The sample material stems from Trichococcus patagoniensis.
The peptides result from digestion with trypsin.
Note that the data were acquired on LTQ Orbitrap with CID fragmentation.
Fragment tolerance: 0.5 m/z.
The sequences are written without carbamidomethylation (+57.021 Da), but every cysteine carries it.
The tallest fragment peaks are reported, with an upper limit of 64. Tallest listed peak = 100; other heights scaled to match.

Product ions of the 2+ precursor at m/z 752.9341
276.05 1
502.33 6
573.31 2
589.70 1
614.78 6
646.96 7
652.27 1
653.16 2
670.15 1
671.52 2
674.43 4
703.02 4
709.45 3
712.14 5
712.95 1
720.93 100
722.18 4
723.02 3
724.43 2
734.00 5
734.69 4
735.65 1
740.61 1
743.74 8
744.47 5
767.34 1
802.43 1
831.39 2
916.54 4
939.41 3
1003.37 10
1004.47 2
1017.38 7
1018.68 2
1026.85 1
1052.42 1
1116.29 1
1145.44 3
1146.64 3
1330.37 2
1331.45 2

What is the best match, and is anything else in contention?
VIM(ox)KTNKGDITIR
Match probability: 0.99

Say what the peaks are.
- y(4), 502.33
- y(6), 674.43
- y(8), 916.54
- y(9), 1017.38
- y(10), 1145.44
- y(11)(2+), 646.96
- b(9), 1003.37
- b(12), 1330.37
- parent-18(2+), 743.74
- b(9) iso1, 1004.47
- y(10) iso1, 1146.64
- b(12) iso1, 1331.45

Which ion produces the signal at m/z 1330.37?
The peak at m/z 1330.37 is assigned to b(12), which represents the first 12 residues (VIMKTNKGDITI), charge 1+.

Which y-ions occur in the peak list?
y4, y6, y8, y9, y10 and y11.

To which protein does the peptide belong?
Peptidyl-prolyl cis-trans isomerase (C8U37_112116, A0A2T5IJ42), residues 16 to 28.

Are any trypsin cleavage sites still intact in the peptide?
Cleavage was missed after K4 and K7, for a total of 2.